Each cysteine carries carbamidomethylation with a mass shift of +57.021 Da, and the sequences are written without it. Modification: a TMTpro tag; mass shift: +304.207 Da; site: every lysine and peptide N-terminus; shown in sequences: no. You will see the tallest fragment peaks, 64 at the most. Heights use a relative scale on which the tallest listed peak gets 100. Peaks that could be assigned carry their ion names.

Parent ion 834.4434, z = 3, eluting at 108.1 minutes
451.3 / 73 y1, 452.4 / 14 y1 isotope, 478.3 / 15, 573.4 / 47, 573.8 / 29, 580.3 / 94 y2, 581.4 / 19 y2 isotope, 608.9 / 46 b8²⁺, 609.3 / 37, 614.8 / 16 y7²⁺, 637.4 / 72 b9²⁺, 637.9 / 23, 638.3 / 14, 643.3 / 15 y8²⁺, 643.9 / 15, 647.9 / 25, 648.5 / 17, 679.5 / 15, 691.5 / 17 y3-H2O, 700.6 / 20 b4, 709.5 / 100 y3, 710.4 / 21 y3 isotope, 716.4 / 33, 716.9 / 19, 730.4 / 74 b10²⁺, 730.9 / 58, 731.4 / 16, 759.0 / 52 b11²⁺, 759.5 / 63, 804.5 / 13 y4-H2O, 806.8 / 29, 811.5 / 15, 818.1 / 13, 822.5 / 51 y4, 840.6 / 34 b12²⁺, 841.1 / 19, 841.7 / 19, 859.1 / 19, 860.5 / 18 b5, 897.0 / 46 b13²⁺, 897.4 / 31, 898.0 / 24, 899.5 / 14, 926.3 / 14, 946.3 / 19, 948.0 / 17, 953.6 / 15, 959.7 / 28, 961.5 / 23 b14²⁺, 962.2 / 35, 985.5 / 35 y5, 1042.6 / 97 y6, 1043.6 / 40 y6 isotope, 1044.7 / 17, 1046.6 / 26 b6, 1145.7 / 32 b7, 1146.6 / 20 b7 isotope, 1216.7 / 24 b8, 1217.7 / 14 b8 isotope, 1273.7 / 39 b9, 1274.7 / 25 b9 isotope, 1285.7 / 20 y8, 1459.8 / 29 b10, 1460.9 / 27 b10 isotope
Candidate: GPQICWVAGWGYIEEK
Certainty: 99%
Also possible: nothing close
Chemical formula: C104[13C]14H175N23[15N]4O30S | Matched intensity: 62% | Backbone bonds with an ion: 12 of 15 | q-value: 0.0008 | Observed mass: 2500.308 Da | Order not shown by the fragments: G1-I4

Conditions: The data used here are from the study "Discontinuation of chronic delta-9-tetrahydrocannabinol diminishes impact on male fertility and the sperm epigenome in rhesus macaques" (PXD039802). The sample originates from Macaca mulatta. Sample details: run type: fraction series; material: seminal fluid; mixed conditions: pre-THC, moderate THC, heavy THC and post-discontinuation samples plus pooled reference. Digest: trypsin. MS/MS acquired on Orbitrap Fusion. Expect fragment mass errors of up to 0.5 m/z.